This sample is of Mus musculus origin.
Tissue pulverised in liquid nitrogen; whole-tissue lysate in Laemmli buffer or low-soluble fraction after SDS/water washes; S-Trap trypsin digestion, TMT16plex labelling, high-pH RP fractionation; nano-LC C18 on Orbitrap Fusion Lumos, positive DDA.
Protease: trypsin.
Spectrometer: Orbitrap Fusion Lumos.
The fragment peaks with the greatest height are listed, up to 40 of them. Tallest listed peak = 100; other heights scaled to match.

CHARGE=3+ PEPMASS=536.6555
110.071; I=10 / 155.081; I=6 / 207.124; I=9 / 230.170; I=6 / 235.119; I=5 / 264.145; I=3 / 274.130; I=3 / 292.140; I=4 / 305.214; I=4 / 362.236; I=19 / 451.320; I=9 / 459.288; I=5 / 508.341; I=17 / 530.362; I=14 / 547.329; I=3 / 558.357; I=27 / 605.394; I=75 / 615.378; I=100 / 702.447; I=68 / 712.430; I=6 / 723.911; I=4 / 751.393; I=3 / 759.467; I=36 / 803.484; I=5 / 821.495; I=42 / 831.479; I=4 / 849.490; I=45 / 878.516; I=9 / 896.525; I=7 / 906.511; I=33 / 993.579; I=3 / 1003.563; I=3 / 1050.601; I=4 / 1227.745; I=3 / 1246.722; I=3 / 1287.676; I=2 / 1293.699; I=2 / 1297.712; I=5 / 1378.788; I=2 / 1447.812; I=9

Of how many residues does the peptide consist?
A total of 11 residues.

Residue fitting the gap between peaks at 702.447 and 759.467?
The step is 57.020; glycine (G) has residue mass 57.021 and matches it.

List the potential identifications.
[+304.2071]-GPVGPHGPPGK[+304.2071]
Probability correct: 0.99
Runners-up: n/a

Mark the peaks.
615.378 b4, 605.394 y3, 702.447 y4, 849.490 b6, 821.495 a6, 759.467 y5, 906.511 b7, 558.357 b3, 362.236 b1, 508.341 y2, 530.362 a3, 110.071 Imm-H, 207.124 internal PH-CO, 451.320 y1, 878.516 a7, 896.525 y6, 712.430 b5, 155.081 internal GP, 235.119 internal PH, 459.288 b2, 305.214 cleaved tag, 831.479 b6-H2O, 1050.601 y8, 292.140 internal GPH, 1003.563 b8, 993.579 y7, 1246.722 y10

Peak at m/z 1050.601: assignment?
m/z 1050.601: y8, the last 8 residues (GPHGPPGK), charge 1+.